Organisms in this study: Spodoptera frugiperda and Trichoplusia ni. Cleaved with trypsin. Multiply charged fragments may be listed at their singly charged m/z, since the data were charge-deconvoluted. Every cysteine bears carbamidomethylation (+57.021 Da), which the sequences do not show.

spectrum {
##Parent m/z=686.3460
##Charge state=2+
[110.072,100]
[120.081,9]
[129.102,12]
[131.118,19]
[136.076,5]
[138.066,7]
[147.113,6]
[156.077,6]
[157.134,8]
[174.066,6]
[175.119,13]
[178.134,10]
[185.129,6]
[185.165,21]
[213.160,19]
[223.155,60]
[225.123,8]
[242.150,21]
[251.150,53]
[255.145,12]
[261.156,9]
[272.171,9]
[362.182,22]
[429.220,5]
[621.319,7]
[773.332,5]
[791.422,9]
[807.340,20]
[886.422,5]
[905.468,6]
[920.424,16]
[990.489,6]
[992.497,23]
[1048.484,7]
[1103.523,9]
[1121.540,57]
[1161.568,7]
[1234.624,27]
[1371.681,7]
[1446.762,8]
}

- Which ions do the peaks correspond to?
  110.072 [imm(H)], 223.155 [a(2)], 1121.540 [y(10)], 251.150 [b(2)], 1234.624 [y(11)], 992.497 [y(9)], 362.182 [b(3)-H2O], 242.150 [int GLA], 175.119 [y(1)], 255.145 [y(2)-NH3], 120.081 [imm(F)], 1103.523 [y(10)-H2O], 272.171 [y(2)], 791.422 [y(7)], 157.134 [int LA-CO], 1371.681 [parent], 621.319 [y(5)], 185.129 [int LA], 905.468 [y(8)]

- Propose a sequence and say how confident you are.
  HLESNGLAMFPR [99%]

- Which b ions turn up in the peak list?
  b2.

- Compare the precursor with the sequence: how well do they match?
  +0.7 ppm, based on a calculated m/z of 686.3455.

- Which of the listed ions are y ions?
  y1, y2, y5, y7, y8, y9, y10 and y11.